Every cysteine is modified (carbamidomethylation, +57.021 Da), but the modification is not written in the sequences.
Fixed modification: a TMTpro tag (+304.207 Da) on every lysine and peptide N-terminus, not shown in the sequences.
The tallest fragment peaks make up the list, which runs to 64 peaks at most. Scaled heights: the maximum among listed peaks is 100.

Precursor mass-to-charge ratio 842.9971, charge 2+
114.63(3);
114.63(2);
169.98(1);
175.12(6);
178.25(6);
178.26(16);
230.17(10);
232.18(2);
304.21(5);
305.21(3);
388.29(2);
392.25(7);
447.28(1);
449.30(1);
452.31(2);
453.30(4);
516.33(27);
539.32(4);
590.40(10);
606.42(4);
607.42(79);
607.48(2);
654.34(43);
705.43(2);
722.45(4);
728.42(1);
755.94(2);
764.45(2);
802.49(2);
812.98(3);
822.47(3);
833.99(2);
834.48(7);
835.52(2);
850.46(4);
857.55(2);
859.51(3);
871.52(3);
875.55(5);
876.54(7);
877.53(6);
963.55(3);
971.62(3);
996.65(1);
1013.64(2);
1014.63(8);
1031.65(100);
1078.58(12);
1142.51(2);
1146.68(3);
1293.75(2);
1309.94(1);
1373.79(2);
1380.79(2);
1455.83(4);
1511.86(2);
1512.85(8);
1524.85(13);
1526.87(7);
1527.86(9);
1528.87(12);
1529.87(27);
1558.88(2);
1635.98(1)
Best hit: SFDPVLDKR [99%]
Calculated monoisotopic mass: 1683.9805 Da
Error: -0.5 ppm
Bond coverage: 7 of 8
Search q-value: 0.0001
Neutral mass: 1683.980 Da
Order not shown by the fragments: P4-V5
Explained peaks: [(175.12, "y1"), (305.21, "whole tag"), (392.25, "b1"), (516.33, "y6 2+"), (539.32, "b2"), (590.40, "y2-NH3"), (607.42, "y2"), (654.34, "b3"), (705.43, "y3-NH3"), (722.45, "y3"), (755.94, "b8 2+"), (822.47, "a5"), (833.99, "prec-H2O 2+"), (834.48, "prec-NH3 2+"), (850.46, "b5"), (857.55, "int. PVLDK"), (963.55, "b6"), (1013.64, "y6-H2O"), (1014.63, "y6-NH3"), (1031.65, "y6"), (1078.58, "b7"), (1146.68, "y7"), (1293.75, "y8")]

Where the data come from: Organism(s): Mus musculus. Sample details: material: heart. Protease used: trypsin. Instrument used: Orbitrap Fusion Lumos. Fragmentation used: HCD.